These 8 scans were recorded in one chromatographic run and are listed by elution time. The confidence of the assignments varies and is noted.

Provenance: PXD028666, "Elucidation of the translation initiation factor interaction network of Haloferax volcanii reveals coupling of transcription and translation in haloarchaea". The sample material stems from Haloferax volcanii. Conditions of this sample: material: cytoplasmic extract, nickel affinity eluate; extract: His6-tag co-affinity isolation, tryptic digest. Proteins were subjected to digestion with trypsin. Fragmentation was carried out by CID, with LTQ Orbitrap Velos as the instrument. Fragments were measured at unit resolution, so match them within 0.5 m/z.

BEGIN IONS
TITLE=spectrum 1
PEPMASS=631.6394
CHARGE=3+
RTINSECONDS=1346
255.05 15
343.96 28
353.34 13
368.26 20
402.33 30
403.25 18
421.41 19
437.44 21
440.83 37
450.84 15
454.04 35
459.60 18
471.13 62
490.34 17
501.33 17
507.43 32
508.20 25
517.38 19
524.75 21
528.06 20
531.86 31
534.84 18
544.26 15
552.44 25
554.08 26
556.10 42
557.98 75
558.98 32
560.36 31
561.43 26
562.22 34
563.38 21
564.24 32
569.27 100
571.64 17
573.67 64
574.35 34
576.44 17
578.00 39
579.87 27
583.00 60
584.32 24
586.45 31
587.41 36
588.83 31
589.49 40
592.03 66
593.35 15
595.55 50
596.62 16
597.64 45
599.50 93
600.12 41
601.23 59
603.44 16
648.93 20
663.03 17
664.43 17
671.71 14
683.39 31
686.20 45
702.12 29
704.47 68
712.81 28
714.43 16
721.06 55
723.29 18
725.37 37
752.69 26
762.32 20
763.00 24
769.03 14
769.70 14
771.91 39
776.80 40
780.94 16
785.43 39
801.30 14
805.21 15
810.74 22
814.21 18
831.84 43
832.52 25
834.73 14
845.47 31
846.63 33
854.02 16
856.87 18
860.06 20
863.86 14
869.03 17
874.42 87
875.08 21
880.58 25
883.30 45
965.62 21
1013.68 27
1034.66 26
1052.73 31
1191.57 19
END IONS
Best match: RDLMSTHGDTGRQYAGK
Confidence: probable, 95%
Intensity explained: 16%
Precursor neutral mass: 1891.896 Da
Order not shown by the fragments: D2-S5, G8-D9, Q13-A15, G16-K17
Fragment ions:
b(3)-NH3: 368.26
b(7)²⁺: 421.41
y(8)²⁺: 440.83
b(9)²⁺: 507.43
b(10)²⁺: 557.98
b(15)³⁺: 564.24
y(16)³⁺: 579.87
b(11)²⁺: 586.45
y(11)²⁺: 595.55
b(5): 603.44
b(12)²⁺: 664.43
b(6) or y(6)-H2O: 704.47
b(15)²⁺: 845.47
y(16)²⁺: 869.03
y(8): 880.58

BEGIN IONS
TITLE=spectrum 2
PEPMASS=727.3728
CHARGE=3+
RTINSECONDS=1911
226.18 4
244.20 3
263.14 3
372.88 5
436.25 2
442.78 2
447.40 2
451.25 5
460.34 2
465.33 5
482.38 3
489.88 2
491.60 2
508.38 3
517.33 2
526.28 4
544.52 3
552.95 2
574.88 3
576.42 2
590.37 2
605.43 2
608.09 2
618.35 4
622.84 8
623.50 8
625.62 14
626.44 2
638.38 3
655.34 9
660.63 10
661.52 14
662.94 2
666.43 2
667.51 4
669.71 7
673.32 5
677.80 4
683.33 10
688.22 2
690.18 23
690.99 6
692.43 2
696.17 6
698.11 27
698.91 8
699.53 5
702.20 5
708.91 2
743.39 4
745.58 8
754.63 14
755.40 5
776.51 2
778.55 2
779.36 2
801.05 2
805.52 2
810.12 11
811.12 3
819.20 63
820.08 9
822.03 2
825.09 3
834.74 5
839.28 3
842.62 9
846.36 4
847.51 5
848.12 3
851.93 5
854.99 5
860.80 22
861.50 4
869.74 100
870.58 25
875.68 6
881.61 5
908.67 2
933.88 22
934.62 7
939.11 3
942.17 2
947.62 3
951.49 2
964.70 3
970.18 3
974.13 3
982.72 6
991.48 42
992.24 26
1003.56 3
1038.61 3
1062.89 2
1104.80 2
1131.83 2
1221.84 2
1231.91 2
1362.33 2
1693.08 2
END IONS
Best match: AQDKTEEETANAPIRTHLR
Confidence: secure, 99%
Intensity explained: 50%
Protein match: Small ribosomal subunit protein uS19 (rps19p, A0A558GB42)
Precursor neutral mass: 2179.097 Da
Order not shown by the fragments: A1-Q2, A10-N11, A12-L18
Fragment ions:
y(8)²⁺: 482.38
y(10)²⁺: 574.88
y(11)²⁺: 625.62
b(6)-H2O or y(17)-H2O³⁺: 655.34
b(6): 673.32
y(12)²⁺: 690.18
y(18)-H2O³⁺ or y(18)-NH3³⁺: 698.11
y(13)²⁺: 754.63
y(14)-H2O²⁺: 810.12
y(14)²⁺: 819.20
y(15)-H2O²⁺ or y(15)-NH3²⁺: 860.80
y(15)²⁺: 869.74
y(16)²⁺: 933.88
y(17)²⁺: 991.48
b(18)²⁺: 1003.56

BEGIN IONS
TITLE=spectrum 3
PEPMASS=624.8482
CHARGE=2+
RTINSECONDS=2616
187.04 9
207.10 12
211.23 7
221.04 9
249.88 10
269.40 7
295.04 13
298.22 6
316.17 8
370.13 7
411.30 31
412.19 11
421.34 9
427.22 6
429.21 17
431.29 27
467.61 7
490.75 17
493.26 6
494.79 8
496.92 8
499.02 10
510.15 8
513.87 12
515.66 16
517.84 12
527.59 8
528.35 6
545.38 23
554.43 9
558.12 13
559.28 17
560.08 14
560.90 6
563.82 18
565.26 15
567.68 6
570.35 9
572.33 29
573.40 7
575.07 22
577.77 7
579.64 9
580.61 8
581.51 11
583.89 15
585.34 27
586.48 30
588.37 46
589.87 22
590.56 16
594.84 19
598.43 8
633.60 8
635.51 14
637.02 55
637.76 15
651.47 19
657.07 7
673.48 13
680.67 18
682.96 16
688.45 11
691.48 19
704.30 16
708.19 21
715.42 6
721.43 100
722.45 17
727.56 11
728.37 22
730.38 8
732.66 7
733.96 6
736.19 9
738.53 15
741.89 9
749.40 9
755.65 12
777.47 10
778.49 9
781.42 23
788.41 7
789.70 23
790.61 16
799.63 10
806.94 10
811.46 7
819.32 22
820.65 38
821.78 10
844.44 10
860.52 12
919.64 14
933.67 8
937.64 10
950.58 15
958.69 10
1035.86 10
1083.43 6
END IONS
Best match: DVTIVPTTM[+15.9949]KK
Confidence: secure, 98%
Intensity explained: 15%
Protein match: Putative nickel insertion protein (larC, A0A8T5C467)
Precursor neutral mass: 1247.682 Da
Order not shown by the fragments: V2-T3, P6-K11
Fragment ions:
a(2): 187.04
b(3)-H2O: 298.22
b(3): 316.17
b(4): 429.21
y(8)²⁺: 467.61
y(10)²⁺: 567.68
y(6): 721.43
y(6)+i: 722.45
y(7): 820.65
y(7)+i: 821.78
y(8): 933.67

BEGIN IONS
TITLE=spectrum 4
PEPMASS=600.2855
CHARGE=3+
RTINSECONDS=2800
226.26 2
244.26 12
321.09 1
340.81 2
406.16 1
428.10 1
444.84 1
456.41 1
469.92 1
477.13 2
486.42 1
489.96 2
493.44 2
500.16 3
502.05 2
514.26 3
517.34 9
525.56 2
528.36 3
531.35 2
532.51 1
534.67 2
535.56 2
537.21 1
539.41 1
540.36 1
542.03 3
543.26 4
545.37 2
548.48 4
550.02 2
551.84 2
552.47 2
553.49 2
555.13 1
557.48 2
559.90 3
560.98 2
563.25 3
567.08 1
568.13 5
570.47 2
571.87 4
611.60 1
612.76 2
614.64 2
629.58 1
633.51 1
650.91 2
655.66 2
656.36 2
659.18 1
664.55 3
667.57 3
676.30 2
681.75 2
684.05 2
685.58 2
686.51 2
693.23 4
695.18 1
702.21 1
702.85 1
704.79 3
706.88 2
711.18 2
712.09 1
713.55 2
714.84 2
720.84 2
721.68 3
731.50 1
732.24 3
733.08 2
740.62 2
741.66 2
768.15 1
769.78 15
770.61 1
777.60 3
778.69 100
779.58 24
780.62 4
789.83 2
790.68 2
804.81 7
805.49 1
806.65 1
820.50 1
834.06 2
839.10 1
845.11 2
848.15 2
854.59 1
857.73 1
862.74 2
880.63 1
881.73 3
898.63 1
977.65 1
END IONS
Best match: DMADVDRAAHSGTLDPK
Confidence: favoured, 65%
Alternative assignments: other (outside chance, 35%)
Precursor neutral mass: 1797.835 Da
Fragment ions:
y(2): 244.26
b(5)-H2O: 514.26
b(10)²⁺: 542.03
b(13)²⁺: 664.55
y(13)²⁺: 684.05
y(14)²⁺: 741.66
b(15)-H2O²⁺ or b(15)-NH3²⁺: 769.78
b(15)²⁺: 778.69

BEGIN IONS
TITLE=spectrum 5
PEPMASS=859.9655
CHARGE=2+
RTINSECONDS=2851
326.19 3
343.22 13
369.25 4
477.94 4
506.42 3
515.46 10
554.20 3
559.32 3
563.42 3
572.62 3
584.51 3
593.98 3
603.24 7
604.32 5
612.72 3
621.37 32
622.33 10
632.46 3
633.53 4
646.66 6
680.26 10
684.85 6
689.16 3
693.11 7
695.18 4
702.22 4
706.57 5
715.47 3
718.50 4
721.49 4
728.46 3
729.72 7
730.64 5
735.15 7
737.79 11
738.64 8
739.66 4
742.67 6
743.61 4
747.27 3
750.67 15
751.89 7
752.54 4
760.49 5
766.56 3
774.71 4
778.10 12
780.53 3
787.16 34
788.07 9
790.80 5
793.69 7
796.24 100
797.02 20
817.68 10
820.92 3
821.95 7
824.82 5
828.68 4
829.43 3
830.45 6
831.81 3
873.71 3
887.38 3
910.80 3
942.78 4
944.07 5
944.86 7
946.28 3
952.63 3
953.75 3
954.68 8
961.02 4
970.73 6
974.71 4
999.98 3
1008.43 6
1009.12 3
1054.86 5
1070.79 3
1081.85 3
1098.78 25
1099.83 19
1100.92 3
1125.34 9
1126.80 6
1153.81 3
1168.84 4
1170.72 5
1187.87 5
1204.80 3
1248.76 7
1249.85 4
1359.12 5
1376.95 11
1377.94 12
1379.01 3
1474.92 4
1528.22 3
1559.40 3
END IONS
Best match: RADYDRLVTNPTVAK
Confidence: secure, 99%
Intensity explained: 29%
Precursor neutral mass: 1717.916 Da
Order not shown by the fragments: R1-D3, R6-N10, P11-A14
Fragment ions:
b(3)-NH3: 326.19
b(3): 343.22
b(4): 506.42
y(5): 515.46
b(5): 621.37
b(5)+i: 622.33
y(12)-H2O²⁺: 680.26
b(6)-NH3: 760.49
b(14)-H2O²⁺: 778.10
b(14)²⁺: 787.16
y(10): 1098.78
y(10)+i: 1099.83
b(10): 1204.80
y(12): 1376.95
y(12)+i: 1377.94
y(13)-NH3: 1474.92

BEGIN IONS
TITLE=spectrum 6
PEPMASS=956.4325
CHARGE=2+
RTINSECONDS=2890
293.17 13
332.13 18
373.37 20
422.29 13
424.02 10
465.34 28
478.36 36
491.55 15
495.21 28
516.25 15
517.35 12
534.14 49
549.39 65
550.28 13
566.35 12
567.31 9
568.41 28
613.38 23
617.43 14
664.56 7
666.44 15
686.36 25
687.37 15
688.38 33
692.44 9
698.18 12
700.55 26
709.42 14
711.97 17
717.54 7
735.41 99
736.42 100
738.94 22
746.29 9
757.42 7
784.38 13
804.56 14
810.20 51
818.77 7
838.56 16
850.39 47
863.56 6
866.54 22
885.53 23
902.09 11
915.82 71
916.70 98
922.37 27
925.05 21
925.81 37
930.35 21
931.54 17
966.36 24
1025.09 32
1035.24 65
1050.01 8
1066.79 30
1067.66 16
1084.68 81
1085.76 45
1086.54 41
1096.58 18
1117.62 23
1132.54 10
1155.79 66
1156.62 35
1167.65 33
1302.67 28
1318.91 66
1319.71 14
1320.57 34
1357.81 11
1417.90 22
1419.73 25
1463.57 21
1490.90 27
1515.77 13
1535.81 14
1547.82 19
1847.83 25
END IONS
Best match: MYEAVYAHPDGESTVSR
Confidence: secure, 99%
Intensity explained: 29%
Protein match: Ribonuclease P protein component 3 (rnp3, A0A8T5D078)
Precursor neutral mass: 1910.850 Da
Order not shown by the fragments: M1-E3, H8-P9, G11-E12, S13-R17
Fragment ions:
b(3): 424.02
b(4): 495.21
y(5): 549.39
y(5)+i: 550.28
a(5): 566.35
y(13)²⁺: 709.42
y(7)-H2O: 717.54
y(7): 735.41
b(6): 757.42
y(8): 850.39
y(10): 1084.68
y(10)+i: 1085.76
y(11): 1155.79
y(11)+i: 1156.62
y(12): 1318.91
y(12)+i: 1319.71
y(13): 1417.90

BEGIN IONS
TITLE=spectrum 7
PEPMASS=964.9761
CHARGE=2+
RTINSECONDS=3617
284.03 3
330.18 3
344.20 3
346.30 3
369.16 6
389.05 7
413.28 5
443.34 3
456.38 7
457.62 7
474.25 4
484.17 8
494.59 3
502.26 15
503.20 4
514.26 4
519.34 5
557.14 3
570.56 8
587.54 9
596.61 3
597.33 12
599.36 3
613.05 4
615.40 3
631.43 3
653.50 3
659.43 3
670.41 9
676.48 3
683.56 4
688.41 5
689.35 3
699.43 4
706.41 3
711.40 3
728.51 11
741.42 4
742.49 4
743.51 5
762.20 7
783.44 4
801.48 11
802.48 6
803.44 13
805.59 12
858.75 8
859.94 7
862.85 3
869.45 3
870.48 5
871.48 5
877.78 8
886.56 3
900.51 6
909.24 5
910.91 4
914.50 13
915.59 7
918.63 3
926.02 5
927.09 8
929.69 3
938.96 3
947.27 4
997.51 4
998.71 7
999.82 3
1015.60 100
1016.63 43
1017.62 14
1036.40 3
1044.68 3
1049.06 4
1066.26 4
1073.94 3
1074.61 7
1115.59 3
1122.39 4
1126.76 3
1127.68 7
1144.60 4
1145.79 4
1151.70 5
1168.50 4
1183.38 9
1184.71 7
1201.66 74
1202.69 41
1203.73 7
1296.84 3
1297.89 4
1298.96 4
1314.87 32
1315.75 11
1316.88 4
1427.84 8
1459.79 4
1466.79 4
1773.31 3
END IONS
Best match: ITGDDIIGEPDDVENAKK
Confidence: secure, 99%
Intensity explained: 58%
Precursor neutral mass: 1927.938 Da
Order not shown by the fragments: I1-D5, V13-N15, A16-K18
Fragment ions:
y(3): 346.30
b(4)-H2O: 369.16
y(4)-NH3: 443.34
a(5): 474.25
b(5)-H2O: 484.17
b(5): 502.26
b(5)+i: 503.20
b(6)-H2O: 597.33
b(6): 615.40
y(6)-H2O: 670.41
y(6): 688.41
y(6)+i: 689.35
b(7): 728.51
y(7): 803.44
a(9): 886.56
y(8)-H2O: 900.51
b(9): 914.50
b(9)+i: 915.59
y(8): 918.63
y(9)-H2O: 997.51
y(9): 1015.60
y(9)+i: 1016.63
y(10)-NH3: 1127.68
y(10): 1144.60
y(11)-NH3: 1184.71
y(11): 1201.66
y(11)+i: 1202.69
y(12): 1314.87
y(12)+i: 1315.75
y(13): 1427.84

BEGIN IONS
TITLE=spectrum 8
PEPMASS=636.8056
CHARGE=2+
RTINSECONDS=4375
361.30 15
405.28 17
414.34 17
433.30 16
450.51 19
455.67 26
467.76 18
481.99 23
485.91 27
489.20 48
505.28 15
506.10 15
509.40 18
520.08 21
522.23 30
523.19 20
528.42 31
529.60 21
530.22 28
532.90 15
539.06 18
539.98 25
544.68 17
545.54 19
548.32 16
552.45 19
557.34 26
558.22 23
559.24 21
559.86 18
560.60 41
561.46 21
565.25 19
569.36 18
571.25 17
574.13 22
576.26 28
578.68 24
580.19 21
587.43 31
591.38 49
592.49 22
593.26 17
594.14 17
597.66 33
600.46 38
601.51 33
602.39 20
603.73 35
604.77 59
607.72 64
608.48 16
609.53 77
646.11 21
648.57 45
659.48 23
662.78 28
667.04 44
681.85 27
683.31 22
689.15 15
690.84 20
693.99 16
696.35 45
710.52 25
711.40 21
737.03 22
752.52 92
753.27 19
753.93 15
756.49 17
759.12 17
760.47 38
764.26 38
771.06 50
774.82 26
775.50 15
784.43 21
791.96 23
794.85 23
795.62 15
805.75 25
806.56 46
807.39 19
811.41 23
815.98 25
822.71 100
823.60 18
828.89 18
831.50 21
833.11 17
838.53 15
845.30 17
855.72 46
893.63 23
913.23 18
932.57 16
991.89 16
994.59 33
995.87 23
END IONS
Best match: FMTAYNALDAR
Confidence: probable, 90%
Intensity explained: 3%
Precursor neutral mass: 1271.597 Da
Order not shown by the fragments: F1-M2, T3-Y5, N6-L8, D9-R11
Fragment ions:
y(3): 361.30
y(6): 659.48
y(9): 994.59